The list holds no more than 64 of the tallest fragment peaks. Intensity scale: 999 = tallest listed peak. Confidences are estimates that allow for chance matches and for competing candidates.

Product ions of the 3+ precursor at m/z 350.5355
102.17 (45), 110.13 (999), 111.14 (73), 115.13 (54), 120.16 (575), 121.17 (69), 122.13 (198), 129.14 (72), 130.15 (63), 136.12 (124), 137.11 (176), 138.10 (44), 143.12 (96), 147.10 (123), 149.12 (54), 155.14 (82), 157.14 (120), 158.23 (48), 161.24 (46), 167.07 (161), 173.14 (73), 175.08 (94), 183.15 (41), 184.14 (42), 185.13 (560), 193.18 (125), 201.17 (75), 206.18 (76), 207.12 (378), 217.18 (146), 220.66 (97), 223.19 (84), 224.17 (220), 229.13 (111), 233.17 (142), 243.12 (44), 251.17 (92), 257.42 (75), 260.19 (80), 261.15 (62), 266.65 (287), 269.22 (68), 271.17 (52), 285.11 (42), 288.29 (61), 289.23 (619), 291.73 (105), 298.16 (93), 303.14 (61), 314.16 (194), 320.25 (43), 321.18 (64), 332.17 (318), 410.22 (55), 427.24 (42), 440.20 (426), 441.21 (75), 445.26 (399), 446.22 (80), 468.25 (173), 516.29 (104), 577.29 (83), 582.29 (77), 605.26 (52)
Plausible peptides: {"GR(+10)PFHLFR(+10)": "99%"}
Precursor mass error: +1.3 ppm; Residues whose order the peaks leave open: G1-R2
Interpreted peaks:
imm H	110.13
imm F	120.16
y1-H2O or y2++	167.07
y1	185.13
b2-NH3	207.12
y3++	223.19
b2	224.17
b7+++	289.23
y4++	291.73
y2-H2O	314.16
b3	321.18
y2	332.17
y3-H2O	427.24
y3	445.26
y3 M+1	446.22
b4	468.25
y4	582.29
b5	605.26

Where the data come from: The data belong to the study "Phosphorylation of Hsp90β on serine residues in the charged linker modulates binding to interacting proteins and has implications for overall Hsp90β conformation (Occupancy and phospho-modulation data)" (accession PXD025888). Taxon: Homo sapiens. Source instrument: Orbitrap Fusion. The fragment scans are low resolution (about ±0.5 m/z).